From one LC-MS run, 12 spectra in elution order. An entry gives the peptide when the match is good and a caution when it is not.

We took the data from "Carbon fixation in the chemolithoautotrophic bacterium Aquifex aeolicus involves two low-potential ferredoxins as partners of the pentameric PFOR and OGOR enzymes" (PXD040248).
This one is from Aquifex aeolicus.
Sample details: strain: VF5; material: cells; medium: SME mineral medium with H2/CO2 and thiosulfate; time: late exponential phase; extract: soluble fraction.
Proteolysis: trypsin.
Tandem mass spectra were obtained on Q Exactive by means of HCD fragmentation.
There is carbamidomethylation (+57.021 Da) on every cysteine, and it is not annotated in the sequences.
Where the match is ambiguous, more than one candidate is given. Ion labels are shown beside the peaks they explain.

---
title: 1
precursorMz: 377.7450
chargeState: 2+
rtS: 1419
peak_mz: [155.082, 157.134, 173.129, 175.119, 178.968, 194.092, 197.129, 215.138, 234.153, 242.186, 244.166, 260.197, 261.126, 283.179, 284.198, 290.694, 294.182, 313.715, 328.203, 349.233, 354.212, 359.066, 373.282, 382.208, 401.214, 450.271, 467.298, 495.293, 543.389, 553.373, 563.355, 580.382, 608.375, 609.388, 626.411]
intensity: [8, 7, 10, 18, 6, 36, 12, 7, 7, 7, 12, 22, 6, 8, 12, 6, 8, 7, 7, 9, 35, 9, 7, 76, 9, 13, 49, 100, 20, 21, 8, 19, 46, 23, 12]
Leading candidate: unknown

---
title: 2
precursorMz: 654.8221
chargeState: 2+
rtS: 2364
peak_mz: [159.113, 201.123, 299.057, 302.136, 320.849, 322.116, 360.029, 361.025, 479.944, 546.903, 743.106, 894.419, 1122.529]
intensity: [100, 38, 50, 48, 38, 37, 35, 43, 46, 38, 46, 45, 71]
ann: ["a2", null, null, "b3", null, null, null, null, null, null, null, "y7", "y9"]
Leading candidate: SVDIETKEEMK, uncertain, 55%

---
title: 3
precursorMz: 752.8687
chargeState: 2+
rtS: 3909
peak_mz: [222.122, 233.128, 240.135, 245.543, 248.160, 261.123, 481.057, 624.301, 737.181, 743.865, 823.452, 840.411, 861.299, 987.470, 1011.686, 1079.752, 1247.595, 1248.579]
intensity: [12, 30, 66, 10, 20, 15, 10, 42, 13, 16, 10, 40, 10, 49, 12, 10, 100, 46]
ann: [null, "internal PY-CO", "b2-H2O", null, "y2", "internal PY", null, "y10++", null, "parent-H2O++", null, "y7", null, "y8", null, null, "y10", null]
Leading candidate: EKPYFSENYVTK, probable, 90%
Molecular formula: C70H101N15O22; Calculated mass: 1503.7246 Da; Explained intensity: 74%; Backbone bonds with an ion: 4 of 11; Source protein: Mannose-1-phosphate guanyltransferase (mpg, O66933)

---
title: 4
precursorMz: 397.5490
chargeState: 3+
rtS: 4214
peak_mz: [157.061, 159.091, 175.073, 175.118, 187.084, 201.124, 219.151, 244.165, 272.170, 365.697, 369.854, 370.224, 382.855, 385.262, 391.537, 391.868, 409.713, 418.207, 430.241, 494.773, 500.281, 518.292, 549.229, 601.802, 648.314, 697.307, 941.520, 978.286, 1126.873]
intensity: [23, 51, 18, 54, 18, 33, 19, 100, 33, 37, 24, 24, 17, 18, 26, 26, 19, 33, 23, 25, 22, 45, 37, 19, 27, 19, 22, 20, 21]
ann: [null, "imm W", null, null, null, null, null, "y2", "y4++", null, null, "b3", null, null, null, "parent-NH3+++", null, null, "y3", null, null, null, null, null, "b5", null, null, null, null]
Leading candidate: VRNYDLWPK, favoured, 65%

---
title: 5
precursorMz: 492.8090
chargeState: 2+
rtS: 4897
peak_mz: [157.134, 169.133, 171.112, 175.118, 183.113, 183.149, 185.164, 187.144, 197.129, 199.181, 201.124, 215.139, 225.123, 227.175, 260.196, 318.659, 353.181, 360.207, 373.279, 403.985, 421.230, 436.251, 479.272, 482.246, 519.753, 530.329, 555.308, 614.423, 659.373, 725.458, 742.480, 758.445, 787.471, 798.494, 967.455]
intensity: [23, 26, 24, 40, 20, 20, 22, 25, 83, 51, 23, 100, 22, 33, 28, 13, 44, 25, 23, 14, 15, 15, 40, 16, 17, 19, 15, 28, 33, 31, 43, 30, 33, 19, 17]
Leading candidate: unidentified

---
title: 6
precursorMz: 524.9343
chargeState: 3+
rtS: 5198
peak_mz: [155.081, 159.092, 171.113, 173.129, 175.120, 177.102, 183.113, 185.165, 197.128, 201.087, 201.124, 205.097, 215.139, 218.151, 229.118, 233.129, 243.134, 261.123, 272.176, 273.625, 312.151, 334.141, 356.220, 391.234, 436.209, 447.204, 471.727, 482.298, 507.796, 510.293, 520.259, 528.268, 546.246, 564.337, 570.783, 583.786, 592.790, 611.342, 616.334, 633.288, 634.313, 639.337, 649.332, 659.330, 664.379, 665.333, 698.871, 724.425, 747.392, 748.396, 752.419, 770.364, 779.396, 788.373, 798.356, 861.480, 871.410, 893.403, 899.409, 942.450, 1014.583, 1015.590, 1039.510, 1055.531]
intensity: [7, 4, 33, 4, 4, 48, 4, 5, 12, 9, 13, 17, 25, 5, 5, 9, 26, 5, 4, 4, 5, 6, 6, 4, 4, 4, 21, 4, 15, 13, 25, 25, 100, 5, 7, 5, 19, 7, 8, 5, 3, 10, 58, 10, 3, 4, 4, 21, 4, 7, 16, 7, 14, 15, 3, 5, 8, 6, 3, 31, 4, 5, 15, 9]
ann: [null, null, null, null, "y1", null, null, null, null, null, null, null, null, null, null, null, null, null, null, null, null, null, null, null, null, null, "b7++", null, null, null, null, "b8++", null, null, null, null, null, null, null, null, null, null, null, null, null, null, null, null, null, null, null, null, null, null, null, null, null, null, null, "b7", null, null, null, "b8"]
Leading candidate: TRM(ox)INYFLLDDR, uncertain, 55%

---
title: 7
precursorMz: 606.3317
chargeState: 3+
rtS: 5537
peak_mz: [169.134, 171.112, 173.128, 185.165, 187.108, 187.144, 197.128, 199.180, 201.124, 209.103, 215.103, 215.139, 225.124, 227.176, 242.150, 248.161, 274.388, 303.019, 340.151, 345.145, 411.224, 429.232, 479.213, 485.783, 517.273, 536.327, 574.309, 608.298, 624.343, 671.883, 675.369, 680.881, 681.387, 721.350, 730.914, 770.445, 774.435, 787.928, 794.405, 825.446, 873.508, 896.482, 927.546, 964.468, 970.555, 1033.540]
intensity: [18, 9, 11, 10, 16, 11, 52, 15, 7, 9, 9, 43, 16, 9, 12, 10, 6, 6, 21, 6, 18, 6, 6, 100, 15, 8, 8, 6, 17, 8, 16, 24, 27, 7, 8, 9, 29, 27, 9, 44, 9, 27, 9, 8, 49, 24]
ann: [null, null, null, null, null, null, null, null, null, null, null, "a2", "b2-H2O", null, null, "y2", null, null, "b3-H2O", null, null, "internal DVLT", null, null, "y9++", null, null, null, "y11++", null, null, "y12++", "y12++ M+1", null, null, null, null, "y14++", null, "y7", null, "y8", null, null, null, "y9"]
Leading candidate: EIDVLTIHAPLTHETK, probable, 90%
Molecular formula: C81H133N21O26; Calculated mass: 1815.9731 Da; Explained intensity: 37%; Backbone bonds with an ion: 7 of 15; Source protein: D-3-phosphoglycerate dehydrogenase (serA, O67741)

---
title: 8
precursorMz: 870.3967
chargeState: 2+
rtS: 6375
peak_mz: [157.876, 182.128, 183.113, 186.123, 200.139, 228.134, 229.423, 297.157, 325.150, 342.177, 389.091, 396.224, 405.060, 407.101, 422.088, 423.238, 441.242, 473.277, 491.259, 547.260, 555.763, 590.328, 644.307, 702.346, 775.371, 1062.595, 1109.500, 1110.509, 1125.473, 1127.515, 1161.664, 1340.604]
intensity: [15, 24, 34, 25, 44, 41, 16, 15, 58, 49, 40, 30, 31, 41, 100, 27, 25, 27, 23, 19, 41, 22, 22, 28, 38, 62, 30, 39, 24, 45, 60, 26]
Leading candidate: unassigned

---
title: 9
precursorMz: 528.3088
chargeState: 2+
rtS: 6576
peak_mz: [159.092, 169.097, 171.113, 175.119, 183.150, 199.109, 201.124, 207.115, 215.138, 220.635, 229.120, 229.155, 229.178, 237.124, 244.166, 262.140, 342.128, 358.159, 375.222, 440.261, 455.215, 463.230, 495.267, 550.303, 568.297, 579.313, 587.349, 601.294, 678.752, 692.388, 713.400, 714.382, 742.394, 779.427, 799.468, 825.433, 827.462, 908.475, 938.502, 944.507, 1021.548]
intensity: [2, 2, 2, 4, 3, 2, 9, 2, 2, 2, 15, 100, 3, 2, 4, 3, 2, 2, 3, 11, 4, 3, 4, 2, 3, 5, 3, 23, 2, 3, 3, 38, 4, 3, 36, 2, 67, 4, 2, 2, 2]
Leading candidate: none found

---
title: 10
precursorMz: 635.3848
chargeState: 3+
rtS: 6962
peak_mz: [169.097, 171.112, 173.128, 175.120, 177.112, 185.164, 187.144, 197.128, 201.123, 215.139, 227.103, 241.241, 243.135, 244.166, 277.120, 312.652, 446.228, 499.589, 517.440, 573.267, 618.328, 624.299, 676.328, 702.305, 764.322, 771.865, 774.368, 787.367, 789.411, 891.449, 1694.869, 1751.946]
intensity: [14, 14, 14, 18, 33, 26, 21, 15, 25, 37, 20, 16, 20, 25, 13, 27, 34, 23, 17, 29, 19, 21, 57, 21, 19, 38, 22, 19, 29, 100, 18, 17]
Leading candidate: no reliable match

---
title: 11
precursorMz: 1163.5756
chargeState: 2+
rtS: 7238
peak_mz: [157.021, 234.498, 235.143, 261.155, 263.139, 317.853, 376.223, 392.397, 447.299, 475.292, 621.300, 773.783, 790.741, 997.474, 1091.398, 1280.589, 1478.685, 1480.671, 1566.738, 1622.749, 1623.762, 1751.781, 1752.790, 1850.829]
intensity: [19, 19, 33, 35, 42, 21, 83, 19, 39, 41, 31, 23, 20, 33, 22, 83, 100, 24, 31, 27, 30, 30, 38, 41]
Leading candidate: not identified

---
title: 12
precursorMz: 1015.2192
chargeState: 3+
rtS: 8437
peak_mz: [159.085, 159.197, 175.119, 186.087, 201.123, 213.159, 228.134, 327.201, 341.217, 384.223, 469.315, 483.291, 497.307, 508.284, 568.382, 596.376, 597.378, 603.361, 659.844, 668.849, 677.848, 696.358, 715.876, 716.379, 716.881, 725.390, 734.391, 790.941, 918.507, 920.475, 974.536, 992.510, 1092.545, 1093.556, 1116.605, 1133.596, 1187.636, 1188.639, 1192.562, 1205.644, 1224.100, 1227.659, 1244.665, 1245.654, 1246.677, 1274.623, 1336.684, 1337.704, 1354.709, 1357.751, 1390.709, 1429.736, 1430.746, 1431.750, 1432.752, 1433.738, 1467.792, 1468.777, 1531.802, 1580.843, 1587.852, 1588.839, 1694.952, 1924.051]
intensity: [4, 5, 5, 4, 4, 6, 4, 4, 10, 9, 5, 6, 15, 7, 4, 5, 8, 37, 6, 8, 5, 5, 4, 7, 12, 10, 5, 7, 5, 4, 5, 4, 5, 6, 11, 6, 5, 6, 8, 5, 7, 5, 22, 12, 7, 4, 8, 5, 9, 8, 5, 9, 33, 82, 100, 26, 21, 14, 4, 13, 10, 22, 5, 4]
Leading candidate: no confident match